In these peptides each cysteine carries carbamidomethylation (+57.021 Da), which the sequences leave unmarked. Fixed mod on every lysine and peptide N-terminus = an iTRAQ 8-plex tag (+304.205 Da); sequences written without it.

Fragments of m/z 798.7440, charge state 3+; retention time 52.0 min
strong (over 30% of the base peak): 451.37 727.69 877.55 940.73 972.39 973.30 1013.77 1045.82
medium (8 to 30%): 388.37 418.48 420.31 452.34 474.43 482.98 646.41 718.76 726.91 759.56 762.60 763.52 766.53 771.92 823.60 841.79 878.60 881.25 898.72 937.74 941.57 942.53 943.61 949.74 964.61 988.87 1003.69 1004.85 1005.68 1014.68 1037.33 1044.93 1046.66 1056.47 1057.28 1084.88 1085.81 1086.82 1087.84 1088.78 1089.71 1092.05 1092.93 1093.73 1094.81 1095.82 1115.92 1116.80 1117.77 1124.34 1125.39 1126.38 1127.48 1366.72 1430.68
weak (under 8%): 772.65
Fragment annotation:
- 451.37: y1
- 482.98: y5(2+)
- 727.69: y9(2+)
- 898.72: y12(2+)
- 964.61: y5
- 972.39: y13(2+) or b13(2+)
- 1430.68: b9
Best hit: M[Oxidation]FLNDFLNDQNRDK
How sure: secure, 98%
PTMs: oxidation on M1 | Formula: C90[13C]14H164N28[15N]2O32S | Mass error: -6.6 ppm | Bond coverage: 4 of 13 | Protein match: Hydroxymethylglutaryl-CoA synthase, cytoplasmic (Hmgcs1, P17425) | Precursor neutral mass: 2393.210 Da | Order not fixed by the main ion series: M1-F2, L3-D5, F6-D9, Q10-D13

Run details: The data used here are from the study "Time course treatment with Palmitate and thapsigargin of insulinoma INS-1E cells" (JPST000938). Derived from Rattus rattus. The sample: material: INS-1E insulinoma cells; strain: INS-1E. Enzyme used for proteolysis: trypsin. The peptide ions were fragmented by CID; the mass spectrometer was LTQ Orbitrap Velos. Low-resolution MS/MS; allow 0.5 m/z on fragment masses.